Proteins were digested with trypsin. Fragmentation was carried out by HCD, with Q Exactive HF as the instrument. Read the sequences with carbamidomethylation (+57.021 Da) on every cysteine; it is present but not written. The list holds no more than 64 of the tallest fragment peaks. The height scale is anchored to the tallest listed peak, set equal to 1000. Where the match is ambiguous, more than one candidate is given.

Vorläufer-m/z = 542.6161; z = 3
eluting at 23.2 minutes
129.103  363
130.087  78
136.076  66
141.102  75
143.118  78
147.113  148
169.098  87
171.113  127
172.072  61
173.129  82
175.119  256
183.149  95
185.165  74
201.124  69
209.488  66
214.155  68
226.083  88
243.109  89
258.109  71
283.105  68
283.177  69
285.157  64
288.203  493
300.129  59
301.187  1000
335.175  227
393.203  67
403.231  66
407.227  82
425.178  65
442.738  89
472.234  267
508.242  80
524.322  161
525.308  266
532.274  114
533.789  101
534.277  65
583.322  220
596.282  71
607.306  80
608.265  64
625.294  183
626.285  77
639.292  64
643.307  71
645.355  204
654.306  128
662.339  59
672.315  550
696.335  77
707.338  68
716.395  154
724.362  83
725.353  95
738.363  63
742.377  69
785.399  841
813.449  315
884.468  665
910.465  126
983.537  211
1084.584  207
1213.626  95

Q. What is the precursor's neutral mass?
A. Computed: 1624.826 Da. Method: (m/z − 1.00728) × 3.

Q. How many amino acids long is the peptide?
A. The peptide has 15 residues.

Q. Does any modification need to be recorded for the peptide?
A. Modifications to report: none.

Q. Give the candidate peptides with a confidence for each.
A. LGNQETVVLEAHGMK
Reliability: 99%

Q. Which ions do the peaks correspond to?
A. 129.10 [y1-H2O], 130.09 [y1-NH3], 143.12 [a2], 147.11 [y1], 171.11 [b2], 172.07 [GN internal], 173.13 [TV-CO internal], 201.12 [TV internal], 243.11 [NQ internal], 258.11 [QE internal], 285.16 [b3], 300.13 [GNQ internal], 335.18 [y3], 393.20 [y7^2], 442.74 [y8^2], 472.23 [y4], 533.79 [y10-H2O^2], 534.28 [y10-NH3^2], 625.29 [b6-H2O], 626.29 [b6-NH3], 643.31 [b6], 654.31 [y6-H2O], 662.34 [y12-H2O^2], 672.32 [y6], 724.36 [b7-H2O], 725.35 [b7-NH3], 742.38 [b7], 785.40 [y7], 884.47 [y8], 983.54 [y9], 1084.58 [y10], 1213.63 [y11]

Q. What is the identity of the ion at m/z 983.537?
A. Peak m/z 983.537 -> y9: the last 9 residues (VVLEAHGMK), charge 1+.

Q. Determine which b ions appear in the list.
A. b2, b3, b6 and b7.